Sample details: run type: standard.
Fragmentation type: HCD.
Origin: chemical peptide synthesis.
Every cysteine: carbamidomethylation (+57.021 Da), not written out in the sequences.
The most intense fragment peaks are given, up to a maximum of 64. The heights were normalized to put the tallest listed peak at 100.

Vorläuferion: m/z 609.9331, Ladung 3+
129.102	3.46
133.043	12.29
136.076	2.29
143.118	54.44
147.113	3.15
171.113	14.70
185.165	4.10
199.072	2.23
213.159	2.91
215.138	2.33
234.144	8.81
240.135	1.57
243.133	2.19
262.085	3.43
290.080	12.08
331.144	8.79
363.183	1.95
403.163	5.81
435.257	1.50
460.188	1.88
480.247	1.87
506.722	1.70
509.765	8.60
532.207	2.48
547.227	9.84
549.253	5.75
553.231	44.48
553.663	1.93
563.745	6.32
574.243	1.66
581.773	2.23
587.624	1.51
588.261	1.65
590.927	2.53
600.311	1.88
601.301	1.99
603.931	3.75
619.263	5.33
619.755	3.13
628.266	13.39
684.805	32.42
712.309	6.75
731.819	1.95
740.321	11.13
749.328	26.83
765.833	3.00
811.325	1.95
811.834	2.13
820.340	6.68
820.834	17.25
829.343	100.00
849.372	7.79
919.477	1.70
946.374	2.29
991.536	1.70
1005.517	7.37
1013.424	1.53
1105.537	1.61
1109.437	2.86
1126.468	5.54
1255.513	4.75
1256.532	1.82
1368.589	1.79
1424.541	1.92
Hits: {"GICELENYHYGEESK": "confident, 99%"}
Modifications: only the fixed ones
Elemental formula: C78H114N20O29S
Calculated monoisotopic mass: 1826.7781 Da
Intensity explained: 86%
Bonds covered: 13 of 14
Order taken from the database: G11-E12
Peak assignments:
y1 +K 147.11
y2 +S 234.14
y3 +E 363.18
y5 +GE 549.25
y6 +Y 712.31
y7 +H 849.37
y8^2 +Y 506.72
y9 +N 1126.47
y9^2 563.75
y10 +E 1255.51
y10^2 628.27
y11 +L 1368.59
y11^2 684.81
y12^2 +E 749.33
y13^2 +C 829.34
y13^3 553.23
y14^3 +I 590.93
b2 +GI 171.11
b3 +C 331.14
b4 +E 460.19
y1-H2O 129.10
y9-NH3 1109.44
y10-H2O^2 619.26
y10-NH3^2 619.76
y12-H2O^2 740.32
y13-H2O^2 820.34
y13-NH3^2 820.83
a2 143.12
precursor-H2O^3 603.93
internal EL-CO 215.14
internal EL 243.13
internal CE-CO 262.09
internal CE 290.08
internal ICE 403.16
internal CELE 532.21
immonium C(cam) 133.04
immonium Y 136.08